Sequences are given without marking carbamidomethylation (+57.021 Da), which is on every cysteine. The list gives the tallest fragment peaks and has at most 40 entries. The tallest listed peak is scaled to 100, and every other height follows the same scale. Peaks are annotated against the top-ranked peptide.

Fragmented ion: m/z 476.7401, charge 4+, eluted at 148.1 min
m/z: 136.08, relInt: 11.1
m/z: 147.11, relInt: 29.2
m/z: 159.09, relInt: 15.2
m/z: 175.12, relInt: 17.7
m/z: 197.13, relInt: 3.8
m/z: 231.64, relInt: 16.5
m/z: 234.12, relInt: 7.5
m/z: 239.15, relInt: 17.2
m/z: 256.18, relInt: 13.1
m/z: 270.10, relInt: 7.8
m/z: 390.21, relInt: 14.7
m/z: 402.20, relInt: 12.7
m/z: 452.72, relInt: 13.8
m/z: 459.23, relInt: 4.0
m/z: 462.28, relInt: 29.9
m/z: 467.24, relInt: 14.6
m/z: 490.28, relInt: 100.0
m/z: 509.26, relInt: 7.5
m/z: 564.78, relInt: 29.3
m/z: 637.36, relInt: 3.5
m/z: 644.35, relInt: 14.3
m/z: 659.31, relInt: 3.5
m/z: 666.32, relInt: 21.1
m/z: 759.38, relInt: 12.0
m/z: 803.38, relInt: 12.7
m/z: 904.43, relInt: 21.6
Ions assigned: 147.11 -> y1; 390.21 -> y3; 666.32 -> y5; 803.38 -> y6; 402.20 -> y6²⁺; 904.43 -> y7; 452.72 -> y7²⁺; 509.26 -> y8²⁺; 659.31 -> y11²⁺; 256.18 -> b2; 490.28 -> b4; 644.35 -> b6; 759.38 -> b7; 564.78 -> y9-NH3²⁺; 239.15 -> b2-NH3; 159.09 -> immonium W
Best candidate: VRFSPGDQITHFEGWK
Assignment confidence: 0.99
Chemical formula: C88H126N24O24
Explained intensity: 74%
Bonds covered: 11 of 15
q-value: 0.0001
Protein: RNA polymerase-associated protein RapA (rapA, Q88NR0)

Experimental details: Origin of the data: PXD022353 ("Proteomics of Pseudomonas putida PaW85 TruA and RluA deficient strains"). The sample was sourced from Pseudomonas putida KT2440. Experimental condition: strain: PaW85 (KT2440 isogenic); material: whole cells; genotype: truA deletion; medium: M9 glucose + casamino acids; time: mid-log phase. Enzyme: trypsin. Instrument: LTQ Orbitrap XL.